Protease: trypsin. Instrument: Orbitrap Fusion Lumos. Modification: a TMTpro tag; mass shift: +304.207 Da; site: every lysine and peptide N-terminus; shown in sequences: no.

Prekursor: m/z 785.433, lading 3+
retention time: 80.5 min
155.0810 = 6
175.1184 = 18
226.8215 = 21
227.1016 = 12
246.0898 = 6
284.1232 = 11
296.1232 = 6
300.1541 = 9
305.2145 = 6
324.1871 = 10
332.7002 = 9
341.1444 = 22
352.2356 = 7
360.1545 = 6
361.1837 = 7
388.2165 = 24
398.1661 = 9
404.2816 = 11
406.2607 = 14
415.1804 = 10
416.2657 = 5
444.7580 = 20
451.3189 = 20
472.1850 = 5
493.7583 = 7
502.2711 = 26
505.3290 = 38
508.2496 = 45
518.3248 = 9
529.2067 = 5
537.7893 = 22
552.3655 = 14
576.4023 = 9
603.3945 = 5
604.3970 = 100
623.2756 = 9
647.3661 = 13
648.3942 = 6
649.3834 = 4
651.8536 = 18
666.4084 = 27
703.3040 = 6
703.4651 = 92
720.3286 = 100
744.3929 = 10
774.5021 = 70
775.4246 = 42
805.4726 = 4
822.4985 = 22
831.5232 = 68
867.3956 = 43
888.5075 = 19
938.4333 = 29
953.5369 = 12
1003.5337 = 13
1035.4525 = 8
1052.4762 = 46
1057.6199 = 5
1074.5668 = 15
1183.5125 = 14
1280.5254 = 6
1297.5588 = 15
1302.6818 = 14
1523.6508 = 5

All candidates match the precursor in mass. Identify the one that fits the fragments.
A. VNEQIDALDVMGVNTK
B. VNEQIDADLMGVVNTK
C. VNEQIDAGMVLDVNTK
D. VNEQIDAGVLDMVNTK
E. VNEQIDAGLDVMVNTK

Option A.

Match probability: 99%
Peak assignments: 775.42 (b4+), 666.41 (y3+), 822.50 (y5+), 451.32 (y1+), 888.51 (b5+), 1074.57 (b7+), 1302.68 (b9+), 552.37 (y2+), 1003.53 (b6+), 647.37 (b3+), 953.54 (y6+), 404.28 (b1+), 518.32 (b2+), 305.21 (whole tag), 648.39 (y3-H2O+), 649.38 (y3-NH3+), 805.47 (y5-NH3+)
Probably mixed in: TVVVAGPENMNAFPDFADR/3 at m/z 785.40, with 175.12 (y1+), 361.18 (y3+), 505.33 (b2+), 508.25 (y4+), 604.40 (b3+), 623.28 (y5+), 703.47 (b4+), 720.33 (y6+), 774.50 (b5+), 831.52 (b6+), 867.40 (y7+), 938.43 (y8+), 1052.48 (y9+), 1057.62 (b8+), 1183.51 (y10+), 1297.56 (y11+), 1523.65 (y13+)